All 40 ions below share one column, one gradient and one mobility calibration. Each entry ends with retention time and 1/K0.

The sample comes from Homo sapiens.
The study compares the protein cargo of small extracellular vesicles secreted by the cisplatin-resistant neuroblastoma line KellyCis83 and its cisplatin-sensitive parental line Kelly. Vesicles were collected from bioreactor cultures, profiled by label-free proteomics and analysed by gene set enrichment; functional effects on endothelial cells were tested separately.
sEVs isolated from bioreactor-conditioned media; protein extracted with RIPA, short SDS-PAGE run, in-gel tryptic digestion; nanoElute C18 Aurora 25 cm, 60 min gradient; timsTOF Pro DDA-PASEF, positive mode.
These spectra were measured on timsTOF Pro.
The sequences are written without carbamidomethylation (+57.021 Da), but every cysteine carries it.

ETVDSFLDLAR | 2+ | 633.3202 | 42.0 min | 0.924
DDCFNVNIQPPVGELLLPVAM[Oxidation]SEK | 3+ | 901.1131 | 55.9 min | 0.991
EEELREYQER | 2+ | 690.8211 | 11.9 min | 0.972
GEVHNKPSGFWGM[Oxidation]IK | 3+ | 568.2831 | 20.2 min | 0.833
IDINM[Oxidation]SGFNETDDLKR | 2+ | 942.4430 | 26.2 min | 1.128
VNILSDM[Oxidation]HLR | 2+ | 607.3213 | 21.1 min | 0.946
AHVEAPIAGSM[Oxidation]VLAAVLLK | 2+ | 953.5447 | 46.9 min | 1.200
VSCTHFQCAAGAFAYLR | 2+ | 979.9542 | 33.4 min | 1.177
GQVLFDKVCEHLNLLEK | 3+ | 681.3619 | 37.7 min | 0.951
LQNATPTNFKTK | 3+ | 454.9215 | 12.0 min | 0.818
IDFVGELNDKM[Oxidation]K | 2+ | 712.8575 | 26.5 min | 1.031
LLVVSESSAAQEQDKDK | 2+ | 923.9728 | 18.2 min | 1.217
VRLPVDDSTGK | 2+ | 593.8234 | 16.1 min | 0.887
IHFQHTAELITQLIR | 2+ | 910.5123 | 39.2 min | 1.168
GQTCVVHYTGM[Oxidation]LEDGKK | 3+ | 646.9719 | 15.5 min | 0.896
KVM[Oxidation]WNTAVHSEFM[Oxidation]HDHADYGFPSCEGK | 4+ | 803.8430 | 25.0 min | 0.958
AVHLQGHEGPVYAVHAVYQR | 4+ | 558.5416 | 20.8 min | 0.870
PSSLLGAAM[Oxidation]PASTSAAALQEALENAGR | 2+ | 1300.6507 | 48.6 min | 1.326
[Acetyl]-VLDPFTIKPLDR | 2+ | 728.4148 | 48.8 min | 1.044
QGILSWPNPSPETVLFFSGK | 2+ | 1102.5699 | 57.0 min | 1.232
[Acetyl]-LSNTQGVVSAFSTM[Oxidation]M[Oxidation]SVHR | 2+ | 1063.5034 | 31.9 min | 1.313
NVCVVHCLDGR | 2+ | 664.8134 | 17.7 min | 0.973
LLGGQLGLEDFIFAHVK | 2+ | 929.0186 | 52.3 min | 1.256
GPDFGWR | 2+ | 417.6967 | 37.1 min | 0.769
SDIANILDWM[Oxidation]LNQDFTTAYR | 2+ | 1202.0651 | 56.3 min | 1.267
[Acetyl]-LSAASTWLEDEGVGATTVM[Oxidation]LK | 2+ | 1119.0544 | 49.8 min | 1.237
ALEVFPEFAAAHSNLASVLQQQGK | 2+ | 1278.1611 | 47.8 min | 1.401
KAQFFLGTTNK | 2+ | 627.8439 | 19.7 min | 0.939
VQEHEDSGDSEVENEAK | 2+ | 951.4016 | 10.1 min | 1.098
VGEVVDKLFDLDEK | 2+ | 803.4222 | 39.9 min | 1.099
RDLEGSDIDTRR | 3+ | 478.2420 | 10.2 min | 0.800
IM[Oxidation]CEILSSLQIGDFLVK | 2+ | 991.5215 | 56.5 min | 1.198
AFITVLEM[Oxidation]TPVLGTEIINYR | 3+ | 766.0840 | 57.0 min | 1.029
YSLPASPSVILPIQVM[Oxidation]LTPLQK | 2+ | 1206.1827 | 55.7 min | 1.305
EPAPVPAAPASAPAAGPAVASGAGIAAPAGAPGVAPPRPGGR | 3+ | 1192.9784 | 34.3 min | 1.363
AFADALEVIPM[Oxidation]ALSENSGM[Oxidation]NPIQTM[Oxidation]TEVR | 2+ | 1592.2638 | 52.1 min | 1.401
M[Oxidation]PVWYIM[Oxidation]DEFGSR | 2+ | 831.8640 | 40.5 min | 1.037
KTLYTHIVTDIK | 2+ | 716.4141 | 19.9 min | 1.042
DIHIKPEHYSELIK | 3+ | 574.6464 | 23.0 min | 0.898
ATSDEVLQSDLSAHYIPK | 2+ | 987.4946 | 31.6 min | 1.183